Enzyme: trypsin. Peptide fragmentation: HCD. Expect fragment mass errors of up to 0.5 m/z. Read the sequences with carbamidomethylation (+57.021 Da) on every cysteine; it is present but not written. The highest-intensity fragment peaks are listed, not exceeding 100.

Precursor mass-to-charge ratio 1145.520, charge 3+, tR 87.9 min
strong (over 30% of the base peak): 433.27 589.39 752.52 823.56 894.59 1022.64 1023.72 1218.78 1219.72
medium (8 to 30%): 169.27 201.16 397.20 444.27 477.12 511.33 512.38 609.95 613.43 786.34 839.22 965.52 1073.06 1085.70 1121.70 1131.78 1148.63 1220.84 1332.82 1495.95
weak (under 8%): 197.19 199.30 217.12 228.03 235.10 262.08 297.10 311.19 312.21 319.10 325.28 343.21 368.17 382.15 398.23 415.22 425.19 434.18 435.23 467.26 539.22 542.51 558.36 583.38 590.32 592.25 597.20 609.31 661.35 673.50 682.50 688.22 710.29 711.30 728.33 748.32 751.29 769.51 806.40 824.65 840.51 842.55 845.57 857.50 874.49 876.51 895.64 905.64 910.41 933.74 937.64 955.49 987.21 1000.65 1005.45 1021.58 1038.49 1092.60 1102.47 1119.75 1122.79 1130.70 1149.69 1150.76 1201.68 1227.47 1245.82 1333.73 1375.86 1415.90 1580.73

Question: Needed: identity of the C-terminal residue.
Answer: Lysine (K).

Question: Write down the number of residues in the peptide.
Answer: It contains 32 residues.

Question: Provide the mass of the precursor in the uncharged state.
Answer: 3433.538 Da, which is the difference m/z − 1.00728 multiplied by 3.

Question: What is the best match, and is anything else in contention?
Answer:
  LSELNNDAQYNLNDTSM[Oxidation]YNPVGAAAYGVNGDK: 99%

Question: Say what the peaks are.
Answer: b2 201.16, y4 433.27, y4 13C 434.18, y6 589.39, y6 13C 590.32, y13^2 609.95, y7 752.52, b7-NH3 769.51, y8 823.56, y8 13C 824.65, b8-NH3 840.51, b8 857.50, y9 894.59, y9 13C 895.64, y10 965.52, y11 1022.64, y11 13C 1023.72, y12 1121.70, y12 13C 1122.79, b10-H2O 1130.70, b10 1148.63, b10 13C 1149.69, y13-NH3 1201.68, y13 1218.78, y13 13C 1219.72, y14 1332.82, y14 13C 1333.73, b12 1375.86, y15 1495.95

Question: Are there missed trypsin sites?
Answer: No missed sites.

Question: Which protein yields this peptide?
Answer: Uncharacterized protein DR_1314 (DR_1314, Q9RUR8), residues 9 to 40.